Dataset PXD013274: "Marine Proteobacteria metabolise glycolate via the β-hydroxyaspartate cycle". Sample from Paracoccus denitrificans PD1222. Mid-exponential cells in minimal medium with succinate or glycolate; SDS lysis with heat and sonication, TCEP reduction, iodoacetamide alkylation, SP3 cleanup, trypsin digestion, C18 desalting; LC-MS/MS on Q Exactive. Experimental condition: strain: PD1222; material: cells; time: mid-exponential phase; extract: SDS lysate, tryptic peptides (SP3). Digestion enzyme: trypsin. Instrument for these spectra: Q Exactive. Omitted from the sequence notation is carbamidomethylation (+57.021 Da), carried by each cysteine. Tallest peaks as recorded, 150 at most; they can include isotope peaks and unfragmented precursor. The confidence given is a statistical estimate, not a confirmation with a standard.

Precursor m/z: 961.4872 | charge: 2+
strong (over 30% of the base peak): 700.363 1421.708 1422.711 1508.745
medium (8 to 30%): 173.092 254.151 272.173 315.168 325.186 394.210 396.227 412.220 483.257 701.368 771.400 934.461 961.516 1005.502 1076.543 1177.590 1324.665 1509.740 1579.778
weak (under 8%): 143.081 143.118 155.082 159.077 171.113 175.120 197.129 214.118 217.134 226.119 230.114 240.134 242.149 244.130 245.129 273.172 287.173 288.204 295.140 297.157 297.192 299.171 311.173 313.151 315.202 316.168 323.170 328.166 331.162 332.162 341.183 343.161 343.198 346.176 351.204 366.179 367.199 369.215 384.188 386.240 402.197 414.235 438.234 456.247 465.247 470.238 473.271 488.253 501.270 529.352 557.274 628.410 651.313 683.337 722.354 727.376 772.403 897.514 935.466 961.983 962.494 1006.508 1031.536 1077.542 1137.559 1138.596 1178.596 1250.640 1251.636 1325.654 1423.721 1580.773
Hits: {"VATAASPFTAAYAPGEEIR": "99%"}
Molecular formula: C86H132N22O28 | Precursor mass error: +0.9 ppm | Explained intensity: 80% | Bond coverage: 13 of 18 | Precursor neutral mass: 1920.960 Da
Annotation: 143.081 is internal AA, 143.118 is a2, 155.082 is internal PG, 159.077 is internal AS, 171.113 is b2, 173.092 is internal AT, 175.120 is y1, 217.134 is internal PF-CO, 226.119 is internal APG, 230.114 is internal AAS, 244.130 is internal ATA, 245.129 is internal PF, 254.151 is b3-H2O, 288.204 is y2, 315.168 is internal ATAA, 315.202 is a4, 316.168 is internal ATAA iso1, 325.186 is b4-H2O, 328.166 is internal PFT-H2O, 331.162 is internal TAAS, 332.162 is internal SPF, 343.198 is b4, 346.176 is internal PFT, 386.240 is a5, 396.227 is b5-H2O, 414.235 is b5, 473.271 is a6, 483.257 is b6-H2O, 488.253 is internal PFTAA, 501.270 is b6, 651.313 is internal PFTAAY, 683.337 is y6-NH3, 700.363 is y6, 701.368 is y6 iso1, 727.376 is b8-H2O, 771.400 is y7, 772.403 is y7 iso1, 934.461 is y8, 935.466 is y8 iso1, 1005.502 is y9, 1006.508 is y9 iso1, 1076.543 is y10, 1077.542 is y10 iso1, 1177.590 is y11, 1178.596 is y11 iso1, 1324.665 is y12, 1421.708 is y13, 1422.711 is y13 iso1, 1423.721 is y13 iso2, 1508.745 is y14, 1509.740 is y14 iso1, 1579.778 is y15, 1580.773 is y15 iso1